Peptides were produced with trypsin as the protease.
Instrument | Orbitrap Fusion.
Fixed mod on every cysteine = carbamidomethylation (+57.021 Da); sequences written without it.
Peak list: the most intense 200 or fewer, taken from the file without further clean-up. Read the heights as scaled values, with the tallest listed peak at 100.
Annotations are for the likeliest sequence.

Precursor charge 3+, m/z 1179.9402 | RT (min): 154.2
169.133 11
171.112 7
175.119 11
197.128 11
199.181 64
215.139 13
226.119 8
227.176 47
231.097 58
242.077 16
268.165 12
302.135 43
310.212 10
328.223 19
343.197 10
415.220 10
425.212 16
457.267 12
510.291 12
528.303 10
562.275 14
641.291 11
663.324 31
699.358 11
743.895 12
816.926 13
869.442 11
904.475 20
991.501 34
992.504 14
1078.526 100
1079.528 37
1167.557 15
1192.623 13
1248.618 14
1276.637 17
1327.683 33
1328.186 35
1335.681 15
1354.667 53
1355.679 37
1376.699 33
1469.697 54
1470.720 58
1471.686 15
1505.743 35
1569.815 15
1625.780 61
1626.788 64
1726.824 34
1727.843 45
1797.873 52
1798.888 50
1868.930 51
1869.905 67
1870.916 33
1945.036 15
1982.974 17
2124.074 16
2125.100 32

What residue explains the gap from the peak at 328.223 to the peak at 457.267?
Between the peaks lies a gap of 129.044, matching glutamate (E), for which the residue mass is 129.043.

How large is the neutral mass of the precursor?
The value is 3536.799 Da, the product of (m/z − 1.00728) and 3.

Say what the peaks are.
175.119 y1 +R
425.212 y3 +SY
562.275 y4 +H
663.324 y5 +T
904.475 y8 +GAL
991.501 y9 +S
1078.526 y10 +S
1354.667 y12 +YI
1469.697 y13 +D
1625.780 y15 +GV
1726.824 y16 +T
1797.873 y17 +A
1868.930 y18 +A
2124.074 y21 +AAI
1276.637 y25(2+)
1376.699 y27(2+) +VT
1505.743 y30(2+) +SGN
227.176 b2 +LI
328.223 b3 +T
457.267 b4 +E
528.303 b5 +A
415.220 y7-H2O(2+)
310.212 b3-H2O
510.291 b5-H2O
199.181 a2
171.112 int VA
197.128 int IT-H2O
215.139 int IT
231.097 int TE
302.135 int TEA
343.197 int TVAA
992.504 y9 isotope
1079.528 y10 isotope
1355.679 y12 isotope
1626.788 y15 isotope
1798.888 y17 isotope

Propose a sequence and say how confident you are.
LITEASGNVTLDTVAAIAATGVDYISSGALTHSYR (very high)

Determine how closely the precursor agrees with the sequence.
The calculated m/z equals 1179.9406; accordingly, the error equals -0.3 ppm.

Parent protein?
Probable nicotinate-nucleotide pyrophosphorylase [carboxylating] (nadC, Q5LNG0, Ruegeria pomeroyi), residues 240 to 274.

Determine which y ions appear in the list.
y1, y3, y4, y5, y8, y9, y10, y12, y13, y15, y16, y17, y18, y21, y25, y27 and y30.